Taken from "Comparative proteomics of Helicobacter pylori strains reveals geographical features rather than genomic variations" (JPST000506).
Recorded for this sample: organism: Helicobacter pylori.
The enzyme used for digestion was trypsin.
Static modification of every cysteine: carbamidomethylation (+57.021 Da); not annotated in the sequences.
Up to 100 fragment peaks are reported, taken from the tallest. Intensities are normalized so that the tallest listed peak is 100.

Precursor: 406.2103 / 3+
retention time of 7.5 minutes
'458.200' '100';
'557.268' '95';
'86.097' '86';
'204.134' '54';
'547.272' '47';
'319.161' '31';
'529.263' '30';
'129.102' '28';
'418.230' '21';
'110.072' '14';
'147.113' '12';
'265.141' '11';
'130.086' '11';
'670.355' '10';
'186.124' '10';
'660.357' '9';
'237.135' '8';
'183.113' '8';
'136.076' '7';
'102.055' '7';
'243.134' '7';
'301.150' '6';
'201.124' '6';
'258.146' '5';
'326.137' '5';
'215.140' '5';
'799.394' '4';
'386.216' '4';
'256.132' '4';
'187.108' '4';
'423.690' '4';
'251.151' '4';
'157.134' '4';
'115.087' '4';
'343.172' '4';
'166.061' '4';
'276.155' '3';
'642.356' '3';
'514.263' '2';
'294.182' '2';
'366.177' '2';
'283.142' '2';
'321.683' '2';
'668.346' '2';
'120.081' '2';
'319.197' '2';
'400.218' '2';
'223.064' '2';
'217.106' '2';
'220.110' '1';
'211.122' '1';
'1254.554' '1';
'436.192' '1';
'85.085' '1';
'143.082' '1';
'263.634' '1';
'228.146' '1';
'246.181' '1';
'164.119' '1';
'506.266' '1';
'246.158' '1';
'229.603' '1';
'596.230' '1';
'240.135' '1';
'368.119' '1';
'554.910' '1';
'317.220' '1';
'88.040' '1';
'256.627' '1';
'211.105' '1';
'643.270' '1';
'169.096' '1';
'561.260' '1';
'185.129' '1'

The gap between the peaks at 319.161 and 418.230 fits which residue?
Observed 99.069, residue mass 99.068, matched to valine (V).

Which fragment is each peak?
m/z 147.11: y1
m/z 204.13: y2
m/z 319.16: y3
m/z 418.23: y4
m/z 547.27: y5
m/z 660.36: y6
m/z 228.15: b2
m/z 343.17: b3
m/z 458.20: b4
m/z 229.60: b4^2
m/z 557.27: b5
m/z 670.36: b6
m/z 799.39: b7
m/z 129.10: y1-18
m/z 130.09: y1-17
m/z 186.12: y2-18
m/z 187.11: y2-17
m/z 301.15: y3-18
m/z 400.22: y4-18
m/z 529.26: y5-18
m/z 211.12: b2-17
m/z 642.36: a6
m/z 215.14: IE-28 internal
m/z 243.13: IE internal
m/z 86.10: L/I immonium
m/z 88.04: D immonium
m/z 102.06: E immonium

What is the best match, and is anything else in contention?
ARDDVIEVDGK, probability 99%

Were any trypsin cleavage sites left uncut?
Yes, 1: after R2.

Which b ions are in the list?
b2, b3, b4, b5, b6 and b7.